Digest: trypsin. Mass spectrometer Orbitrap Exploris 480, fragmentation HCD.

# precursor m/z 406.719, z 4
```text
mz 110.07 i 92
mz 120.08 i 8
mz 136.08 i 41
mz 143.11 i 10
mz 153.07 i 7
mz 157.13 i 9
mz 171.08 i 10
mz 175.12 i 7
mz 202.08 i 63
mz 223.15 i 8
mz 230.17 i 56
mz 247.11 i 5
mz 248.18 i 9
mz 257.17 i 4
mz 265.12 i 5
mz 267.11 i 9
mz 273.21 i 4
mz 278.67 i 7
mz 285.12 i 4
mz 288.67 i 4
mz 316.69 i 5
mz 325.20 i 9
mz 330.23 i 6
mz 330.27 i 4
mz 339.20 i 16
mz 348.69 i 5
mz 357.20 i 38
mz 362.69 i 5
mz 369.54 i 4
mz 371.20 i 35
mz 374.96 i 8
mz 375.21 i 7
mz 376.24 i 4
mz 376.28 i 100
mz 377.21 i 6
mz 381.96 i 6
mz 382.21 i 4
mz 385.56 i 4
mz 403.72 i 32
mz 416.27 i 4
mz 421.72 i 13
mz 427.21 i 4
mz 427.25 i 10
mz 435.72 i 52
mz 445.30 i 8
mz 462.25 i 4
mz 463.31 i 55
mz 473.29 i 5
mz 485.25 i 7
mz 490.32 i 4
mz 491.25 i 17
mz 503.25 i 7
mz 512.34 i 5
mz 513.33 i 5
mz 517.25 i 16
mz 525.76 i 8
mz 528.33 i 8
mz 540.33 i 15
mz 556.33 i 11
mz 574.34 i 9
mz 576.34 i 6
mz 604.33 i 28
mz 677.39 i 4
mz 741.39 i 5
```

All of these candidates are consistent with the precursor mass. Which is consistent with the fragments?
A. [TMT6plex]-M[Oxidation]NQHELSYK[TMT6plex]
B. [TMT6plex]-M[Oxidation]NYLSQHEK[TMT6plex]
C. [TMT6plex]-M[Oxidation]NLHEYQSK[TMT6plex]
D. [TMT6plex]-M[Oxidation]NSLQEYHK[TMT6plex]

Chosen: C ([TMT6plex]-M[Oxidation]NLHEYQSK[TMT6plex]).

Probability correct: 0.99
Interpreted peaks:
m/z 376.28: y1
m/z 463.31: y2
m/z 377.21: b1
m/z 491.25: b2
m/z 604.33: b3
m/z 741.39: b4
m/z 371.20: b4^2
m/z 435.72: b5^2
m/z 517.25: b6^2
m/z 445.30: y2-H2O
m/z 223.15: y2-H2O^2
m/z 574.34: y3-NH3
m/z 427.25: b2-CH4SO
m/z 540.33: b3-CH4SO
m/z 677.39: b4-CH4SO
m/z 362.69: b4-NH3^2
m/z 427.21: b5-NH3^2
m/z 576.34: a3
m/z 267.11: int. HE
m/z 110.07: Imm-H
m/z 136.08: Imm-Y
m/z 230.17: whole tag